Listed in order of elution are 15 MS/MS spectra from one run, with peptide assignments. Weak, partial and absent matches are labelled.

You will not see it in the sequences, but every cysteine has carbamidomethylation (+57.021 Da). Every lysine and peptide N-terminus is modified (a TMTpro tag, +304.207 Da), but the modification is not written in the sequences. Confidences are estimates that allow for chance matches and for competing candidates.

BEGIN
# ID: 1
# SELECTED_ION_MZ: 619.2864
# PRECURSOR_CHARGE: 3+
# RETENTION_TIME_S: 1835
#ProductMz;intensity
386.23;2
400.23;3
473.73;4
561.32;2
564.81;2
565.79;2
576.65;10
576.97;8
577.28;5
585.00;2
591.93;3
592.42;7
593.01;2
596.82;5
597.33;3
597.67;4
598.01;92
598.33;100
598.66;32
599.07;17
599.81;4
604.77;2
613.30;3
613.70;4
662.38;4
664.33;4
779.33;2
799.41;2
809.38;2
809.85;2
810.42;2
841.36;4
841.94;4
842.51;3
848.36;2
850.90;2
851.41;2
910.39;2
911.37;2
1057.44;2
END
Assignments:
- 664.33: y5
- 779.33: y6 +D
- 910.39: y7 +M
- 1057.44: y8 +M(ox)
- 598.01: y9²⁺ +H
- 561.32: b2 +QQ
- 662.38: b3 +T
- 799.41: b4 +H
- 473.73: b5²⁺ +M(ox)
- 596.82: b7²⁺ +MD
- 841.36: b11²⁺
- 911.37: y7 13C
Peptide matches:
  QQTHM(ox)MDVM(ox)QDR - very likely, 85%
Calculated mass: 1854.8347 Da
Precursor error: +1.4 ppm
Residues whose order the peaks leave open: Q1-Q2, V8-D11

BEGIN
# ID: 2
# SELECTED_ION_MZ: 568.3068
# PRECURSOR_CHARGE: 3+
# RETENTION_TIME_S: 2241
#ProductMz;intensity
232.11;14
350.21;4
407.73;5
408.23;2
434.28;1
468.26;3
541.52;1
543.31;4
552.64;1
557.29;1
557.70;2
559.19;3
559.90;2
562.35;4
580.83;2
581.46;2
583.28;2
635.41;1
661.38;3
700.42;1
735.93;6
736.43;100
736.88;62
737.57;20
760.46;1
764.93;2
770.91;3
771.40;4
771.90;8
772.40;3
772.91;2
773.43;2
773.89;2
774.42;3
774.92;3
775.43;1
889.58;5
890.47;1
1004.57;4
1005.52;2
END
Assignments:
- 232.11: y2 +GR
- 543.31: y5 +PVD
- 350.21: y6²⁺ +R
- 407.73: y7²⁺ +D
- 434.28: b1 +E
- 661.38: b3 +QV
- 760.46: b4 +V
- 889.58: b5 +E
- 1004.57: b6 +D
- 580.83: b7²⁺ +R
- 736.43: b10²⁺ +PVD
- 890.47: b5 13C
- 1005.52: b6 13C
Peptide matches:
  EQVVEDRPVDGR - near certain, 99%
Calculated mass: 1701.8971 Da
Precursor error: +0.9 ppm
Residues whose order the peaks leave open: Q2-V3, P8-D10, G11-R12

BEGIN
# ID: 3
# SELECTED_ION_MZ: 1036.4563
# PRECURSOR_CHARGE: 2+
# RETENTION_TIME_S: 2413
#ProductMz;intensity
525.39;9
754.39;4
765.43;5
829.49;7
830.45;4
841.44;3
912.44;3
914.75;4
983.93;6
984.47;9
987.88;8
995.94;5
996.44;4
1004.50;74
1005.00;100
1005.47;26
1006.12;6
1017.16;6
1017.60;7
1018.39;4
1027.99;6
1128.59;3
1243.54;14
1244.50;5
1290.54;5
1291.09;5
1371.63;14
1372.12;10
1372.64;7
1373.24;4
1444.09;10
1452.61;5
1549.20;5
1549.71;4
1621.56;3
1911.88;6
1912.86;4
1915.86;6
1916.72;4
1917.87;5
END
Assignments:
- 829.49: y4
- 754.39: b3 +CCE
- 841.44: b4 +S
- 912.44: b5 +A
- 1128.59: b7 +SE
- 1243.54: b8 +D
- 1621.56: b11 +CM(ox)A
- 830.45: y4 13C
- 1244.50: b8 13C
Peptide matches:
  CCESASEDCM(ox)AK - very likely, 90%
Calculated mass: 2070.8976 Da
Precursor error: +0.2 ppm
Residues whose order the peaks leave open: C1-E3, S6-E7, C9-A11

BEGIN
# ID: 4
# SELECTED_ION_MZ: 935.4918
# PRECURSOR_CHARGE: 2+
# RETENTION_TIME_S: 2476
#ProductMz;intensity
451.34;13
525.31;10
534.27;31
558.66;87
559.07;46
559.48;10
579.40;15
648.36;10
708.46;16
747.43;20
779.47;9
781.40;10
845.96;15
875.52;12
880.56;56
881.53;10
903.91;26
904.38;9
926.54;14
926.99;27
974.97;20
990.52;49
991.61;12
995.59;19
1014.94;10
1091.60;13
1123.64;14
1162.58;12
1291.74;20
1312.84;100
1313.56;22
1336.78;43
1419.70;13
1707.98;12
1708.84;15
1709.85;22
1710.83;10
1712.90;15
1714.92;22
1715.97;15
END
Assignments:
- 451.34: y1 +K
- 579.40: y2 +Q
- 708.46: y3 +E
- 779.47: y4 +A
- 880.56: y5 +T
- 995.59: y6 +D
- 1123.64: y7 +Q
- 1336.78: y9 +NV
- 534.27: b2 +ND
- 648.36: b3 +N
- 747.43: b4 +V
- 875.52: b5 +Q
- 990.52: b6 +D
- 1091.60: b7 +T
- 1162.58: b8 +A
- 1291.74: b9 +E
- 1419.70: b10 +Q
- 926.54: precursor-H2O²⁺
- 881.53: y5 13C
- 991.61: b6 13C
Peptide matches:
  NDNVQDTAEQK - near certain, 99%
Calculated mass: 1868.9725 Da
Precursor error: -1.9 ppm
Residues whose order the peaks leave open: N1-D2

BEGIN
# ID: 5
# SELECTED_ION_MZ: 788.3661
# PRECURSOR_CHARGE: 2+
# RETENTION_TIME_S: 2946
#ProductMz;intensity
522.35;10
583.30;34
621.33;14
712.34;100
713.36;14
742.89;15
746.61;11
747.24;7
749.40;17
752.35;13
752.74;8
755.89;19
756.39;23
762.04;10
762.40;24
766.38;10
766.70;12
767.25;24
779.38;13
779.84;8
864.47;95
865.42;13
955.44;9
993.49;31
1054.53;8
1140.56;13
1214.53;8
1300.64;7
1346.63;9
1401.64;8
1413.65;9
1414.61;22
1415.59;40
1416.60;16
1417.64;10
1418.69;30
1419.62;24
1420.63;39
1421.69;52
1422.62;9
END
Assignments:
- 583.30: y4
- 712.34: y5 +E
- 955.44: y7 +QD
- 1054.53: y8 +V
- 1214.53: y9 +C
- 522.35: b2 +GC
- 621.33: b3 +V
- 749.40: b4 +Q
- 864.47: b5 +D
- 993.49: b6 +E
- 1140.56: b7 +F
- 1300.64: b8 +C
- 1401.64: b9 +T
- 779.38: precursor-H2O²⁺
- 713.36: y5 13C
- 865.42: b5 13C
Peptide matches:
  GCVQDEFCTR - near certain, 99%
Calculated mass: 1574.7142 Da
Precursor error: +2.2 ppm
Residues whose order the peaks leave open: none

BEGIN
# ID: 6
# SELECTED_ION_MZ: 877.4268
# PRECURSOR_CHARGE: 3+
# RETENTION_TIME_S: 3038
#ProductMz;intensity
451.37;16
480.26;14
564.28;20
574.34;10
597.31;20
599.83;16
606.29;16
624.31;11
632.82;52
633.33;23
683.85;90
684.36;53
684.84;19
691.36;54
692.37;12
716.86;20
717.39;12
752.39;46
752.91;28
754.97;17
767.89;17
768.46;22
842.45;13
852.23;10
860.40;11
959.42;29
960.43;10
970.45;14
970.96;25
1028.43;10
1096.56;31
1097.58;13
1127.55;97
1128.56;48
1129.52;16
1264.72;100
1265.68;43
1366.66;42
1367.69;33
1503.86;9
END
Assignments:
- 959.42: y9
- 480.26: y9²⁺
- 1127.55: y11 +PA
- 564.28: y11²⁺
- 599.83: y12²⁺ +A
- 1366.66: y14 +PA
- 683.85: y14²⁺
- 767.89: y16²⁺ +PA
- 970.96: y20²⁺
- 691.36: b3 +EQE
- 1096.56: b7
- 597.31: b8²⁺ +P
- 1264.72: b9 +A
- 632.82: b9²⁺
- 716.86: b11²⁺ +PA
- 1503.86: b12 +A
- 752.39: b12²⁺
- 692.37: b3 13C
- 960.43: y9 13C
- 1097.58: b7 13C
- 1128.56: y11 13C
- 1265.68: b9 13C
- 1367.69: y14 13C
Peptide matches:
  EQEPPPNPAPAAPAPGEDDPSSR - very likely, 90%
Calculated mass: 2629.2581 Da
Precursor error: +0.2 ppm
Residues whose order the peaks leave open: E1-E3, P4-N7, P10-A11, P13-A14, P15-R23

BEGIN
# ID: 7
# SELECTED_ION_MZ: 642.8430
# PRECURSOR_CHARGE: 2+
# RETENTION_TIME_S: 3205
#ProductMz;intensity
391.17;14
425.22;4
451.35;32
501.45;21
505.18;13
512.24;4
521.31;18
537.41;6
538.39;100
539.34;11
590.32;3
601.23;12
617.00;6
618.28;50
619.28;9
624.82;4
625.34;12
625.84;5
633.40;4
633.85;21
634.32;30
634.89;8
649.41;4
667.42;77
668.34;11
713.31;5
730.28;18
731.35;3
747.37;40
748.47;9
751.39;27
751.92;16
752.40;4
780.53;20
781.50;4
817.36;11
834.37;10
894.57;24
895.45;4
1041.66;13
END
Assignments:
- 451.35: y3 +EFR
- 538.39: y4 +S
- 667.42: y5 +E
- 780.53: y6 +L
- 505.18: b2 +EA
- 618.28: b3 +L
- 747.37: b4 +E
- 521.31: y4-NH3
- 649.41: y5-H2O
- 590.32: a3
- 834.37: b5 or y7-NH3
- 634.32: precursor-H2O²⁺
- 539.34: y4 13C
- 619.28: b3 13C
- 668.34: y5 13C
- 748.47: b4 13C
- 781.50: y6 13C
Peptide matches:
  EALESEFR - very likely, 95%
Calculated mass: 1283.6682 Da
Precursor error: +2.5 ppm
Residues whose order the peaks leave open: E1-A2, E6-R8

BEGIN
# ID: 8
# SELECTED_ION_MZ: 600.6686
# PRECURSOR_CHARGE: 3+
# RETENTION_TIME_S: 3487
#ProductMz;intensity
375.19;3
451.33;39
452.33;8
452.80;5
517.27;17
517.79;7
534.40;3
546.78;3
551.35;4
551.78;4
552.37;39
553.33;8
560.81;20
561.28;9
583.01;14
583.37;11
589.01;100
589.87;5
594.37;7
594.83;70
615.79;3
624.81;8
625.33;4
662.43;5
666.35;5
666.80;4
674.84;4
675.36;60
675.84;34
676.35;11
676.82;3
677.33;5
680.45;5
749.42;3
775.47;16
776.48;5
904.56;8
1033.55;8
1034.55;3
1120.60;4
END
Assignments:
- 451.33: y1 +K
- 552.37: y2 +T
- 680.45: y3 +Q
- 775.47: b4
- 904.56: b5 +E
- 452.80: b5²⁺
- 1033.55: b6 +E
- 517.27: b6²⁺
- 1120.60: b7 +S
- 560.81: b7²⁺
- 624.81: b8²⁺ +Q
- 675.36: b9²⁺ +T
- 534.40: y2-H2O
- 662.43: y3-H2O
- 749.42: y4-H2O
- 551.78: b7-H2O²⁺
- 615.79: b8-H2O²⁺
- 666.35: b9-H2O²⁺
- 594.83: precursor-H2O³⁺
- 452.33: y1 13C
- 553.33: y2 13C
- 776.48: b4 13C
- 1034.55: b6 13C
Peptide matches:
  EELVEESQTK - near certain, 99%
Calculated mass: 1798.9810 Da
Precursor error: +1.7 ppm
Residues whose order the peaks leave open: E1-V4

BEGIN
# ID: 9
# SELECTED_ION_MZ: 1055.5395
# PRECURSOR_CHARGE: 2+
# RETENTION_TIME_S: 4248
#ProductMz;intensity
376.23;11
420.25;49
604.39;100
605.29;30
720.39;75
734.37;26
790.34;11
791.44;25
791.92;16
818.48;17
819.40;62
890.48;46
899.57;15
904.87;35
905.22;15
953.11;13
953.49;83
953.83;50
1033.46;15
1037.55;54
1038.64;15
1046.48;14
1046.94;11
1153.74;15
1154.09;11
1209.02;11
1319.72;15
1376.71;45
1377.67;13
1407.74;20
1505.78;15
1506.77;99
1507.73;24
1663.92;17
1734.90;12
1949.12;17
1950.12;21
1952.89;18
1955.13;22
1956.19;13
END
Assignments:
- 604.39: y6
- 818.48: y8 +VD
- 1319.72: y12
- 1376.71: y13 +G
- 1505.78: y14 +E
- 1663.92: y16 +GT
- 1734.90: y17 +A
- 376.23: b1 +A
- 734.37: b5
- 791.44: b6 +G
- 1506.77: b12
- 1046.48: precursor-H2O²⁺
- 605.29: y6 13C
- 1377.67: y13 13C
- 1507.73: b12 13C
Peptide matches:
  AAGTEGPFQEVDGVATTR - very likely, 90%
Calculated mass: 2109.0663 Da
Precursor error: -0.9 ppm
Residues whose order the peaks leave open: G3-T4, P7-E10, V11-D12, G13-R18

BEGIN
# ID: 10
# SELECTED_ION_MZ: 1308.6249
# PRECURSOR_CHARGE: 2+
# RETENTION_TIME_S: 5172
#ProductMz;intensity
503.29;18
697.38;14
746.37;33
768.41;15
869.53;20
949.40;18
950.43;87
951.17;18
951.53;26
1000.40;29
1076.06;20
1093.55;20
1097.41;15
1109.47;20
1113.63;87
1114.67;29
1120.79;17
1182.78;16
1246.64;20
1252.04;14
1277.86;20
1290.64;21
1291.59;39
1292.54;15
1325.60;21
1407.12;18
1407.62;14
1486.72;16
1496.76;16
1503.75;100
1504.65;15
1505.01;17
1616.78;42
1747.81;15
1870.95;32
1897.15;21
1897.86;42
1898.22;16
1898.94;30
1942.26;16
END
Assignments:
- 503.29: y4
- 746.37: y6 +QD
- 1291.59: y11
- 1503.75: y13 +PD
- 1616.78: y14 +L
- 1747.81: y15 +M
- 697.38: b3 +NDY
- 768.41: b4 +A
- 869.53: b5 +T
- 1000.40: b6 +M
- 1113.63: b7 +L
- 1325.60: b9 +PD
- 1870.95: b14
- 1486.72: y13-NH3
- 1496.76: b11-NH3
- 1182.78: a8
- 1114.67: b7 13C
- 1292.54: y11 13C
- 1504.65: y13 13C
Peptide matches:
  NDYATMLPDSTEIDQDTINR - very likely, 90%
Calculated mass: 2615.2346 Da
Precursor error: +0.3 ppm
Residues whose order the peaks leave open: N1-Y3, P8-D9, S10-D14, Q15-D16, T17-R20

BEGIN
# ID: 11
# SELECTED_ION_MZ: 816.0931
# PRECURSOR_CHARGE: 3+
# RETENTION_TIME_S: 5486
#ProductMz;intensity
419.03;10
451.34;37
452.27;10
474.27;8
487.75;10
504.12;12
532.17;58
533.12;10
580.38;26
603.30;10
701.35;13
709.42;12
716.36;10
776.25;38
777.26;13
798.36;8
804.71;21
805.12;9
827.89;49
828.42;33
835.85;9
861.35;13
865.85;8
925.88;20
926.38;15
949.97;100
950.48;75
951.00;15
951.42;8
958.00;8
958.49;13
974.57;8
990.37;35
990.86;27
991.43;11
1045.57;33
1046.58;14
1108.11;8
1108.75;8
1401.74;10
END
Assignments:
- 474.27: y4
- 603.30: y5 +E
- 716.36: y6 +L
- 532.17: y10²⁺
- 1401.74: y13 +PEL
- 701.35: y13²⁺
- 974.57: b7
- 1045.57: b8 +A
- 865.85: b15²⁺
- 1108.11: b19²⁺
- 1046.58: b8 13C
Peptide matches:
  DAQNVAAAPELAM(ox)GALELEGR - very likely, 90%
Calculated mass: 2445.2494 Da
Precursor error: +3.3 ppm
Residues whose order the peaks leave open: D1-A7, P9-L11, A12-A15, L18-E19, G20-R21

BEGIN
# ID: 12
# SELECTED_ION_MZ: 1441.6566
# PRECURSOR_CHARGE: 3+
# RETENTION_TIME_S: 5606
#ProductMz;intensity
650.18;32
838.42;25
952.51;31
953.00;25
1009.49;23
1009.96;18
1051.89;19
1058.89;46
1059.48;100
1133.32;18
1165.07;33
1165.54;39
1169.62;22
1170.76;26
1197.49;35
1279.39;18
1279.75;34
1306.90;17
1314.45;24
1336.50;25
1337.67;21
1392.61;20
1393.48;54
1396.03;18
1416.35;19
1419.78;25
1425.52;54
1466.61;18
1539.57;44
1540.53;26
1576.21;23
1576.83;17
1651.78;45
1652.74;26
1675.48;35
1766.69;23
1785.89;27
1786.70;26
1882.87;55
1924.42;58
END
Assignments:
- 1392.61: y12
- 1651.78: y14 +VC
- 1766.69: y15 +D
- 952.51: b11²⁺
- 1009.49: b12²⁺ +N
- 1059.48: b13²⁺ +V
- 1165.07: b15²⁺ +PD
- 1279.39: b17²⁺ +ID
- 1336.50: b18²⁺ +D
- 1466.61: b20²⁺ +VC
- 1652.74: y14 13C
Peptide matches:
  GDICKDDFDNDNVPDIDDVCPENNAISETDFR - toss-up, 60%

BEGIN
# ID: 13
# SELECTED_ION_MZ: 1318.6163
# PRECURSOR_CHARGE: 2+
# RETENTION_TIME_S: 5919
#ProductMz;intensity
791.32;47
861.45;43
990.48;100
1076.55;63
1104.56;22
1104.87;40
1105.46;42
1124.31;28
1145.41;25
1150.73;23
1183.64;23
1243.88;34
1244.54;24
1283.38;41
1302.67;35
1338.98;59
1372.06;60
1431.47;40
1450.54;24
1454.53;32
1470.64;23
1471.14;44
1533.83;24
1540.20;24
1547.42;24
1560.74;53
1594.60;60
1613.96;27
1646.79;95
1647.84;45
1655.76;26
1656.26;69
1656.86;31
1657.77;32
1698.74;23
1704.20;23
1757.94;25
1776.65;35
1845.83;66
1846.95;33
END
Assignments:
- 791.32: y6
- 1076.55: y9 +LGD
- 1450.54: y12 +CVD
- 1646.79: y14 +PV
- 861.45: b5
- 990.48: b6 +E
- 1560.74: b11
- 1845.83: b14 +LGD
- 1655.76: b12-H2O
- 1647.84: y14 13C
- 1846.95: b14 13C
Peptide matches:
  ECPGIEPVCVDLGDWEATER - very likely, 90%
Calculated mass: 2635.2219 Da
Precursor error: -1.5 ppm
Residues whose order the peaks leave open: E1-I5, P7-V8, C9-D11, L12-D14, W15-R20

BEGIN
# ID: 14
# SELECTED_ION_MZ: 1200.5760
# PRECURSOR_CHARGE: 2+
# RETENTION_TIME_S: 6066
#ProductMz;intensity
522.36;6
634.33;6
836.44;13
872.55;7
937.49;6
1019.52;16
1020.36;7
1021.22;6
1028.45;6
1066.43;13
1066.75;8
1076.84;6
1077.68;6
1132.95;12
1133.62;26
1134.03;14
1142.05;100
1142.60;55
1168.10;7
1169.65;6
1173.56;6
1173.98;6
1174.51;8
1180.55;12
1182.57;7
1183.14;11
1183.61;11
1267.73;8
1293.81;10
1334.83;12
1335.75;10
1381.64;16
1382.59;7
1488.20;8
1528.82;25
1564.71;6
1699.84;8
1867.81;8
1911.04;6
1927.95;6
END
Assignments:
- 872.55: y8
- 1019.52: y9 +F
- 1133.62: y10 +N
- 1334.83: y12 +NS
- 1564.71: y14 +TE
- 1867.81: y17 +TSD
- 634.33: b3 +DIT
- 836.44: b5 +SD
- 937.49: b6 +T
- 1066.43: b7 +E
- 1180.55: b8 +N
- 1267.73: b9 +S
- 1381.64: b10 +N
- 1528.82: b11 +F
- 1699.84: b13 +GN
- 1927.95: b15 +EV
- 1911.04: b15-NH3
- 1020.36: y9 13C
- 1335.75: y12 13C
- 1382.59: b10 13C
Peptide matches:
  DITSDTENSNFGNEVQNLV - near certain, 99%
Calculated mass: 2399.1413 Da
Precursor error: -1.6 ppm
Residues whose order the peaks leave open: D1-I2, S4-D5, G12-N13, E14-V15, Q16-V19

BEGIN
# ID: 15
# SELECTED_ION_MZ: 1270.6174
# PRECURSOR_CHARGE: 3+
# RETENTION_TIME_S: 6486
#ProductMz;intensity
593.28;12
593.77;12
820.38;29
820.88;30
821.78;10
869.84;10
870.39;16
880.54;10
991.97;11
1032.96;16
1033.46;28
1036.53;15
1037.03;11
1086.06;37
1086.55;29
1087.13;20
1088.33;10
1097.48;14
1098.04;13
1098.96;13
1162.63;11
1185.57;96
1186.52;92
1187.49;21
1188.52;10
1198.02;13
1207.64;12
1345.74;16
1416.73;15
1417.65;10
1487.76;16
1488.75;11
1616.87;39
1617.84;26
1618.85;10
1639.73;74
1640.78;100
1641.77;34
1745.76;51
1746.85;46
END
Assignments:
- 1185.57: y11
- 593.77: y11²⁺
- 1639.73: y15
- 820.38: y15²⁺
- 870.39: y16²⁺ +V
- 1033.46: y20²⁺
- 1097.48: y21²⁺ +E
- 1198.02: y23²⁺ +AE
- 1345.74: b10
- 1416.73: b11 +A
- 1487.76: b12 +A
- 1616.87: b13 +E
- 1745.76: b14 +E
- 1036.53: b18²⁺
- 1086.06: b19²⁺ +V
- 991.97: b17-H2O²⁺
- 1417.65: b11 13C
- 1488.75: b12 13C
- 1617.84: b13 13C
- 1746.85: b14 13C
Peptide matches:
  LGLGIDEDEVAAEEPSAAVPDEIPPLEGDEDASR - very likely, 90%
Calculated mass: 3808.8339 Da
Precursor error: -0.9 ppm
Residues whose order the peaks leave open: L1-V10, P15-A18, P20-I23, P24-R34

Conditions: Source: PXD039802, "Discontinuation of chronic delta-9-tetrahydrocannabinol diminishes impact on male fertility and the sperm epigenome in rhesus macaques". Sample source (organism): Macaca mulatta. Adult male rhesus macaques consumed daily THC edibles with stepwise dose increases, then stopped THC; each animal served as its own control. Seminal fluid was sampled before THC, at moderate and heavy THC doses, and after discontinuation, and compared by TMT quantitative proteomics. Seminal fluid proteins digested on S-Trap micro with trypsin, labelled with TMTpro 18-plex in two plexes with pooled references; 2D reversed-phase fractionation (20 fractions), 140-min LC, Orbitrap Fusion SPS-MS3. Sample conditions: run type: fraction series; material: seminal fluid; mixed conditions: pre-THC, moderate THC, heavy THC and post-discontinuation samples plus pooled reference. Protease used: trypsin. Source instrument: Orbitrap Fusion. Low-resolution MS/MS; allow 0.5 m/z on fragment masses.